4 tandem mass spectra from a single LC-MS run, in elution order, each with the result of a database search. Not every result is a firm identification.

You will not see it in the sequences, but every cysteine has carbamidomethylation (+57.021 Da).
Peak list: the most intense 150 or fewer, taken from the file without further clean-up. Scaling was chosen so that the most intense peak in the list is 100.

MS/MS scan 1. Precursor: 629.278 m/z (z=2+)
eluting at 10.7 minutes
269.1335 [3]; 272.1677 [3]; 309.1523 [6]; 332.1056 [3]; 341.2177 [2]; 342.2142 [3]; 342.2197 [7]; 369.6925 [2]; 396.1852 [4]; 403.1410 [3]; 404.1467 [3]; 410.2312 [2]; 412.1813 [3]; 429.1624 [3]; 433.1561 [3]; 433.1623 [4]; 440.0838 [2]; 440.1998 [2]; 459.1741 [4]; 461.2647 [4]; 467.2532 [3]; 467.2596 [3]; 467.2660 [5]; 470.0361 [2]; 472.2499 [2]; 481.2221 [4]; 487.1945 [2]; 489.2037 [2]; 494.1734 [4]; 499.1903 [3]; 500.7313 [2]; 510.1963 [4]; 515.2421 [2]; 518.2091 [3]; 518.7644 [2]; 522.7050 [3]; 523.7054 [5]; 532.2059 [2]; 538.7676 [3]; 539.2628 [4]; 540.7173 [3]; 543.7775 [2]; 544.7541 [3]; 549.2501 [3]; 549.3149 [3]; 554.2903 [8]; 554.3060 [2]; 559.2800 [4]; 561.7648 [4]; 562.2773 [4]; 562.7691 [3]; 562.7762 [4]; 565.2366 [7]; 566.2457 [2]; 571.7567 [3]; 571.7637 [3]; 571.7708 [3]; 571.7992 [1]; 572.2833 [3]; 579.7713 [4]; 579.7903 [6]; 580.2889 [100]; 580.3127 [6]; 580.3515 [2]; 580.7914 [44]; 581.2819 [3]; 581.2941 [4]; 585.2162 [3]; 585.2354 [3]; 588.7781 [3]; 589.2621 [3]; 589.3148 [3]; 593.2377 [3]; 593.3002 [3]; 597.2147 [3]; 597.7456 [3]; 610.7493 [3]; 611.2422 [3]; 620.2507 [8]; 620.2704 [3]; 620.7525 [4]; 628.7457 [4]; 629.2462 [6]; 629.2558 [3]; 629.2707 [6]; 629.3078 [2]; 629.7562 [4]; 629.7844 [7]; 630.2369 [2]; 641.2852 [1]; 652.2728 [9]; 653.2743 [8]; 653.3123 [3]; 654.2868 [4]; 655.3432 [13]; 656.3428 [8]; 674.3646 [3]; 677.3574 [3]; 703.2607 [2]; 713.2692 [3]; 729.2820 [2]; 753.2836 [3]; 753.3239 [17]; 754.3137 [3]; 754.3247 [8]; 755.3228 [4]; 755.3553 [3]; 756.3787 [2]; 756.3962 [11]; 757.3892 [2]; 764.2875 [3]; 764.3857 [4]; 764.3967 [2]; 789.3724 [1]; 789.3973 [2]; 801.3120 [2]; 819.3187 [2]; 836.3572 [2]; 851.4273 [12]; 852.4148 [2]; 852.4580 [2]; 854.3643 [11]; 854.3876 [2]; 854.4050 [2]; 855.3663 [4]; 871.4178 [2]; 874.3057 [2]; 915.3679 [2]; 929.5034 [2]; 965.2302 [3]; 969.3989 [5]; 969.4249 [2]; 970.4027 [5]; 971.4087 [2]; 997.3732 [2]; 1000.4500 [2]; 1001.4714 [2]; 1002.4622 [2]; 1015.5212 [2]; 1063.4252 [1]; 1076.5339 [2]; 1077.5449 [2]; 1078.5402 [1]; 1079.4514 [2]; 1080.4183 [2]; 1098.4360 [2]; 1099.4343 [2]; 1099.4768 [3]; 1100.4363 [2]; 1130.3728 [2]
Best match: T[Phospho]PQSSTSSVQR (0.40)
Marked peaks: 309.1523 is b3-H3PO4, 396.1852 is b4-H3PO4, 472.2499 is y4-NH3, 494.1734 is b4, 538.7676 is y10 2+, 559.2800 is y5-NH3, 580.2889 is precursor-H3PO4 2+, 580.7914 is precursor-H3PO4 2+ iso1, 581.2941 is precursor-H3PO4 2+ iso2, 620.2704 is precursor-H2O 2+, 677.3574 is y6, 764.3857 is y7, 851.4273 is y8, 1076.5339 is y10, 1077.5449 is y10 iso1, 1078.5402 is y10 iso2

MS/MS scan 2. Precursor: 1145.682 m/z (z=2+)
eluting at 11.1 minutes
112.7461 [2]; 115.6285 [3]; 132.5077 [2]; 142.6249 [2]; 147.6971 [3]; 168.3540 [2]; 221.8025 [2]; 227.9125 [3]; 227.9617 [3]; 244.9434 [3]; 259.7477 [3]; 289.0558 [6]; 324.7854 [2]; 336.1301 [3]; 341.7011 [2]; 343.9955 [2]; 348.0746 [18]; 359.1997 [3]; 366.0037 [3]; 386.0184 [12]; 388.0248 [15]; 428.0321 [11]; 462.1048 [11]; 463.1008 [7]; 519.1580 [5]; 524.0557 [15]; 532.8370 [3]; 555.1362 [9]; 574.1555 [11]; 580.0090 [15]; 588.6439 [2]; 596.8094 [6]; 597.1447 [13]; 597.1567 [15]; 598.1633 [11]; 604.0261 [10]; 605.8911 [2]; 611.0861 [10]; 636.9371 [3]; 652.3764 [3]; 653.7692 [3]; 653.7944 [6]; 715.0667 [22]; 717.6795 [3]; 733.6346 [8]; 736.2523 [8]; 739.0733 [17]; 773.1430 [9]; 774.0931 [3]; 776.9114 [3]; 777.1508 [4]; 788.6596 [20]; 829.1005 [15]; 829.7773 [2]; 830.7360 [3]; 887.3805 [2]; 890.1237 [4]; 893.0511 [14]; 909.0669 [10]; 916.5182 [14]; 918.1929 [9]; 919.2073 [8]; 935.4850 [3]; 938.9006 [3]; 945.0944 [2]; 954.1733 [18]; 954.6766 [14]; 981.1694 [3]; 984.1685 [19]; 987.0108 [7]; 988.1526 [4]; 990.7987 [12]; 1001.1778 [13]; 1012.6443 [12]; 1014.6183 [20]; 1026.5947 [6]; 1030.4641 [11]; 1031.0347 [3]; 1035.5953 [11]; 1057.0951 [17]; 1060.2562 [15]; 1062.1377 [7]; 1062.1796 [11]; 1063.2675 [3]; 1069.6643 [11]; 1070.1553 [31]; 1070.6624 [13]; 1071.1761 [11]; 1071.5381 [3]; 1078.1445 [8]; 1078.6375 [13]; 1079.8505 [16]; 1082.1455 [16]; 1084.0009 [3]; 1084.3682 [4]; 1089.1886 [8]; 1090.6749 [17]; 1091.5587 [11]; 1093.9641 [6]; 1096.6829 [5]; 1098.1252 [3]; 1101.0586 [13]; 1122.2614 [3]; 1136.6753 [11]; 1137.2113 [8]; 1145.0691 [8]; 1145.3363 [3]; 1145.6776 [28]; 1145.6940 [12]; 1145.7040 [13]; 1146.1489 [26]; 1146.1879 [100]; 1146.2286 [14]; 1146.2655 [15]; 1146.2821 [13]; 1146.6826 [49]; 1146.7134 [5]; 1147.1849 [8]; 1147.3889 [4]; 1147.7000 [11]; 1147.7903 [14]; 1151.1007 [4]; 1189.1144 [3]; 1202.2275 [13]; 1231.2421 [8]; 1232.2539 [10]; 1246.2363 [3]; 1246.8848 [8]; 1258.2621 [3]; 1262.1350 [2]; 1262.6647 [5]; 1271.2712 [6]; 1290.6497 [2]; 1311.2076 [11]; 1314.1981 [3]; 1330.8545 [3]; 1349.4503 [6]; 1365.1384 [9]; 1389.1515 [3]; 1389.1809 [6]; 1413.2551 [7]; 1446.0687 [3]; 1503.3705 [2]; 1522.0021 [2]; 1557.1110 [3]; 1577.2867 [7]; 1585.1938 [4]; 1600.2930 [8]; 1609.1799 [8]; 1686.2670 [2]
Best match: APASKMLTLLTS[Phospho]AKVLILVLK (0.30); or APASKMLTLLT[Phospho]SAKVLILVLK (0.10); or APAS[Phospho]KMLTLLTSAKVLILVLK (0.10); or APASKMLT[Phospho]LLTSAKVLILVLK (0.05)
Too few site-determining ions to place the modification firmly.
Marked peaks for the leading candidate: 1012.6443 is y19-H3PO4 2+, 1026.5947 is b10, 1096.6829 is precursor-H3PO4 2+, 1136.6753 is precursor-H2O 2+, 1145.6776 is precursor 2+

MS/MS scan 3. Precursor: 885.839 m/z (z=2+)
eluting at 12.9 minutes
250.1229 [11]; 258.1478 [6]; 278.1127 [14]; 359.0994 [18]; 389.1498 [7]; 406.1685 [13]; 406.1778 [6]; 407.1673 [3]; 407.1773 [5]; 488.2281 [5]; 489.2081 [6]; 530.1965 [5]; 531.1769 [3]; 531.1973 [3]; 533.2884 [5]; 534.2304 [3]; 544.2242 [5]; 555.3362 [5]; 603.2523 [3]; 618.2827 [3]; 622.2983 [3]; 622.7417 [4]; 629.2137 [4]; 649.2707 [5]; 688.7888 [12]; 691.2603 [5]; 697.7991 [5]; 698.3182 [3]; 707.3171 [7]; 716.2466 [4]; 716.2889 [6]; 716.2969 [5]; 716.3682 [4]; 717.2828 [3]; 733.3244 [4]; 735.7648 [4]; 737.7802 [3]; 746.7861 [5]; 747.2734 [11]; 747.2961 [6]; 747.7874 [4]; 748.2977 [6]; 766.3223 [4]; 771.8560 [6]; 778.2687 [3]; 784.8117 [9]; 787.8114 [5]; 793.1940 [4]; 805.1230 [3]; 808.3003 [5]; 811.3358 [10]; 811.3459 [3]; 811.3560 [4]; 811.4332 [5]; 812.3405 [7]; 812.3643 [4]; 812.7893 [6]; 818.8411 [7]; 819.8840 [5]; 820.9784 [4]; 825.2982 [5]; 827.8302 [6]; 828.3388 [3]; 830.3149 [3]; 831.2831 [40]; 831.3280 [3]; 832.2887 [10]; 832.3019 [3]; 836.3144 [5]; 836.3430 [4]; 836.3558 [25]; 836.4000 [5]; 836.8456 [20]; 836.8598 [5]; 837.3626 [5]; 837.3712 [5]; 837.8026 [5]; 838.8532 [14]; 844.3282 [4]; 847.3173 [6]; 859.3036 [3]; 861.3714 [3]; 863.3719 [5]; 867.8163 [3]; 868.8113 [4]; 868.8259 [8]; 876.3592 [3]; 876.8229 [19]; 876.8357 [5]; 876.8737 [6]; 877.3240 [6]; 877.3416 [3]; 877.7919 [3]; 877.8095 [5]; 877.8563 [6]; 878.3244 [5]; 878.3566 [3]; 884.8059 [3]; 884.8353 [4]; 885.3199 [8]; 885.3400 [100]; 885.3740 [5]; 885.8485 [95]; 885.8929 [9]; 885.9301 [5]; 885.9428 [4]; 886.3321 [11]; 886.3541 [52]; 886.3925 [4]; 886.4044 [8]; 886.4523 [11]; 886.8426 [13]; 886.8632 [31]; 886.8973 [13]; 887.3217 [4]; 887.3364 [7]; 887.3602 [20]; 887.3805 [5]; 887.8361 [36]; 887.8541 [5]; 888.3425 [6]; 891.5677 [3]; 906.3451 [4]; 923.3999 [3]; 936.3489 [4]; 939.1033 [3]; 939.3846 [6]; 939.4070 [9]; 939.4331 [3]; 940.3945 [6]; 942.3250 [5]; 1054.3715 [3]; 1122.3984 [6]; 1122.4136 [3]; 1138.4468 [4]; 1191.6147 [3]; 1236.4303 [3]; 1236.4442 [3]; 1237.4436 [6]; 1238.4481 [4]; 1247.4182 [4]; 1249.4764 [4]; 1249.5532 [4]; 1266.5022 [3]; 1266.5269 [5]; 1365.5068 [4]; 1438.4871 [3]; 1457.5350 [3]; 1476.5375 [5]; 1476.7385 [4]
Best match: unidentified

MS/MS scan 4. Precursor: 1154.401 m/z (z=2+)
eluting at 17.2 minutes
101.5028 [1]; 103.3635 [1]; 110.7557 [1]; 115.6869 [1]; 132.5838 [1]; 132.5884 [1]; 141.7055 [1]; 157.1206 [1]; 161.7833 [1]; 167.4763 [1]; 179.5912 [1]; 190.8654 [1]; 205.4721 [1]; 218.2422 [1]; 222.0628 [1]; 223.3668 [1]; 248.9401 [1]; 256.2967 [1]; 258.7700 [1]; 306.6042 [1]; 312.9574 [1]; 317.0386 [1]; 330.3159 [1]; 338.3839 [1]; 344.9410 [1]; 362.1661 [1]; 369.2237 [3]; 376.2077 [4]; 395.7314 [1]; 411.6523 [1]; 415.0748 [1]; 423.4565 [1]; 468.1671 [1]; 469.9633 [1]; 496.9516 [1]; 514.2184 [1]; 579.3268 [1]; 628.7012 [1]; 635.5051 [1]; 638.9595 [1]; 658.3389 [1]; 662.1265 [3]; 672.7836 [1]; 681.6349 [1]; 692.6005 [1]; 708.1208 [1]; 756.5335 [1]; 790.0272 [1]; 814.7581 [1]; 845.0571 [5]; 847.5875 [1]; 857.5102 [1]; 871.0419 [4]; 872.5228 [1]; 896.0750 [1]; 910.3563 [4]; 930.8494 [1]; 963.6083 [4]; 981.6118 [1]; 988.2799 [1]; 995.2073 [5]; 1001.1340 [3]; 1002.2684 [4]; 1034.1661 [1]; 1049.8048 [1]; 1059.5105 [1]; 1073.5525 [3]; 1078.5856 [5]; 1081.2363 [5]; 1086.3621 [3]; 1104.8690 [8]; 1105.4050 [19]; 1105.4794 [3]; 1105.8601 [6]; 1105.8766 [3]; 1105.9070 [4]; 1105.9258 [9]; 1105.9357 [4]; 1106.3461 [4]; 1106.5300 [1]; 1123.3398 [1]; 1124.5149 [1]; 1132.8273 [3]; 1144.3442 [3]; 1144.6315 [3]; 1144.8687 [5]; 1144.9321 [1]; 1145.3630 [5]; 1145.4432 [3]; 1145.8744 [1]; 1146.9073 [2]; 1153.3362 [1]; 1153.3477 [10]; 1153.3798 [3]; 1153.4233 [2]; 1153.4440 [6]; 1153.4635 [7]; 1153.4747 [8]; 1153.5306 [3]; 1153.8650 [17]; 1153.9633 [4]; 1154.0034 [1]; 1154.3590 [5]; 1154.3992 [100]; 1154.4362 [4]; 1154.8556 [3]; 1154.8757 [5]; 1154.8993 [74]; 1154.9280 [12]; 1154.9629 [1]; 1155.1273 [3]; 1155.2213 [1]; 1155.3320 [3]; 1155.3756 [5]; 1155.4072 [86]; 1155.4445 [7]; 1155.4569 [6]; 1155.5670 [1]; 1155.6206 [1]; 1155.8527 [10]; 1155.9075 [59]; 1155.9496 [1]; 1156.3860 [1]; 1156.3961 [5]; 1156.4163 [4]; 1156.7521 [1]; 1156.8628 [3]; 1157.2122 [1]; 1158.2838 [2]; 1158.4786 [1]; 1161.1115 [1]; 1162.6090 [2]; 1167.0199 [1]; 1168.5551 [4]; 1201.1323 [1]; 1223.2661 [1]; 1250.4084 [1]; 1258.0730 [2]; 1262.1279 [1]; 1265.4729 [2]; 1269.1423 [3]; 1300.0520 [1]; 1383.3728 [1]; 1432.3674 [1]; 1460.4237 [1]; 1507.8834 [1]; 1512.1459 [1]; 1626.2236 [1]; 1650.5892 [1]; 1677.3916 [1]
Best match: not identified

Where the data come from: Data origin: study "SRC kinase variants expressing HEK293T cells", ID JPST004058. Species of origin: Homo sapiens. Experimental condition: strain: HEK293T; material: cell lysate; extract: TiO2 phosphopeptide enrichment. Protease for the digest: trypsin.